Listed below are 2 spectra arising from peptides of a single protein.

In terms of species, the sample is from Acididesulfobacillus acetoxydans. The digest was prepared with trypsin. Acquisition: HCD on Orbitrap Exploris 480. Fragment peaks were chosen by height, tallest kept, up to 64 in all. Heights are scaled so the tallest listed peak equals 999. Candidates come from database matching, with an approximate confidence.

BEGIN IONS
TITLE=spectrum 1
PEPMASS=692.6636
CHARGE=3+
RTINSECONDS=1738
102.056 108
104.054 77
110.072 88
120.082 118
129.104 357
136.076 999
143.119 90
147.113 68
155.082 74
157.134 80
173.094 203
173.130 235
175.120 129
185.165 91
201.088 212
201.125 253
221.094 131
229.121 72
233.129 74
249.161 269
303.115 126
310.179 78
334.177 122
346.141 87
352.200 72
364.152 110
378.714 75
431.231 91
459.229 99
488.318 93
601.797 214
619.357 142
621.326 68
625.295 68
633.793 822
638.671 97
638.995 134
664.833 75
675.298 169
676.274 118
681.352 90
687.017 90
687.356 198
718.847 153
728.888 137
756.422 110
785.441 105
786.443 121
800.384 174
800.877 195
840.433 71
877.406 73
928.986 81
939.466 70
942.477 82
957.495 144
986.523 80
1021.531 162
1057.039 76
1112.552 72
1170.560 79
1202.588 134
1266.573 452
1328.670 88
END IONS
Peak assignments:
m/z 136.076: immonium Y
m/z 633.793: y9++
m/z 1266.573: y9
m/z 129.104: y1-H2O
m/z 601.797: y9-CH4SO++
m/z 201.088: b2
m/z 173.094: a2
m/z 800.384: y12++
m/z 718.847: y11++
m/z 334.177: internal IYG
m/z 364.152: b3
m/z 102.056: a1
m/z 459.229: b4-H2O
m/z 431.231: internal YGLP
m/z 346.141: b3-H2O
m/z 310.179: y2
m/z 104.054: immonium M
m/z 877.406: y6
m/z 147.113: y1
Putative IDs:
1) EAYIYGLPYEM[Oxidation]YEKYK (very strong, 99%)

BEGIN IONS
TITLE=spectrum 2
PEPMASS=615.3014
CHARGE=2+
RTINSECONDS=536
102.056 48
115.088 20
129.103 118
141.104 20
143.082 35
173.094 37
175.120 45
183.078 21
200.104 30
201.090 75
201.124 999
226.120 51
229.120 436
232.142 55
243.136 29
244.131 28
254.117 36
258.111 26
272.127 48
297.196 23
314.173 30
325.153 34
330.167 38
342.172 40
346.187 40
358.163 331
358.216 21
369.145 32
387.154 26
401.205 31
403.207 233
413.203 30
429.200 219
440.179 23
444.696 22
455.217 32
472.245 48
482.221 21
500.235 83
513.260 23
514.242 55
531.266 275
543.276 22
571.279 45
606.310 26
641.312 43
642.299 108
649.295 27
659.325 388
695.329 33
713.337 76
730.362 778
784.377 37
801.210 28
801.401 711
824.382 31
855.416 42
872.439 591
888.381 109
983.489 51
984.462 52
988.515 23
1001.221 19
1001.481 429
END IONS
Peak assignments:
m/z 201.124: a2
m/z 730.362: y7
m/z 801.401: y8
m/z 872.439: y9
m/z 229.120: b2
m/z 1001.481: y10
m/z 659.325: y6
m/z 358.163: b3
m/z 531.266: y5
m/z 403.207: y4
m/z 429.200: b4
m/z 642.299: y6-NH3
m/z 500.235: b5
m/z 713.337: y7-NH3
m/z 232.142: y2
m/z 514.242: y5-NH3
m/z 984.462: y10-NH3
m/z 272.127: internal EAA
m/z 472.245: a5
m/z 102.056: immonium E
m/z 571.279: b6
m/z 175.120: y1
m/z 855.416: y9-NH3
m/z 346.187: y3
m/z 330.167: y6++
m/z 784.377: y8-NH3
m/z 254.117: internal EAA-H2O
m/z 143.082: internal AA
m/z 401.205: y8++
m/z 314.173: internal IEA
m/z 200.104: internal AQ
m/z 243.136: internal IE
m/z 115.088: internal AA-CO
Putative IDs:
1) DIEAAAQQGNGR (very strong, 99%)

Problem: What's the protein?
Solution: Acetate kinase (ackA, A0A8S0Y446).

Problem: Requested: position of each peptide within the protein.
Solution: EAYIYGLPYEMYEKYK (158-173), DIEAAAQQGNGR (286-297).

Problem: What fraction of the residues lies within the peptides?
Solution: Of 399 residues, they cover 28 (7%).